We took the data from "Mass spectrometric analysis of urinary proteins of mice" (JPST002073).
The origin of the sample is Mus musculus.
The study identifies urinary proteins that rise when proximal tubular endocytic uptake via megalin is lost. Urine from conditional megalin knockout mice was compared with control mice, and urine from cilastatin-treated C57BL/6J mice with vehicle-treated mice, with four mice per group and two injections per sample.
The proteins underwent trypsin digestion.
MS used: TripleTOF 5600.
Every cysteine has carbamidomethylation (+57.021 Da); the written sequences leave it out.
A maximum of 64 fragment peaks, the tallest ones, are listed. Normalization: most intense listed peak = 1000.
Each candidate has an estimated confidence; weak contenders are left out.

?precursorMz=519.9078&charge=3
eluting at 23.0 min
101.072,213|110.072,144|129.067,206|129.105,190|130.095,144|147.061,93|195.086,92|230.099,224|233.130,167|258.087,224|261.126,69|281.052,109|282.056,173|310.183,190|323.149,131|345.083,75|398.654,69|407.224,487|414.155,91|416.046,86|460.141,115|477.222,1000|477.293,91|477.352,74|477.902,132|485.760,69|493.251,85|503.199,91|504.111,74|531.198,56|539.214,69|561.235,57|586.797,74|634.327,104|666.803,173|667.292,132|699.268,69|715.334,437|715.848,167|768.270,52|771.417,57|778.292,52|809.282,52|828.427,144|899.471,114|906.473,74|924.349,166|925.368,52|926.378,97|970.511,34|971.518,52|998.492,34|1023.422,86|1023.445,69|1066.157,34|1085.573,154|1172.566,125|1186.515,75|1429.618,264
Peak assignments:
ion	m/z
y3+	407.22
y6+	771.42
y7+	828.43
y8+	899.47
y9+	970.51
y9++	485.76
y11+	1172.57
y11++	586.80
y12++	666.80
y13++	715.33
y13+++	477.22
b2+	129.07
b10+	924.35
a2+	101.07
int(GHQ)	323.15
imm. H	110.07
Proposed sequence: GAPCSDAAGHQVPYK, confident, 99%
Molecular formula: C66H100N20O22S
Calculated monoisotopic mass: 1556.7042 Da
Error: -1.7 ppm
Intensity explained: 44%
Bond coverage: 9 of 14
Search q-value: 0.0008
Organism: Mus musculus
Stretches of unproven order: G1-A2, S5-D6, Q11-V12, P13-K15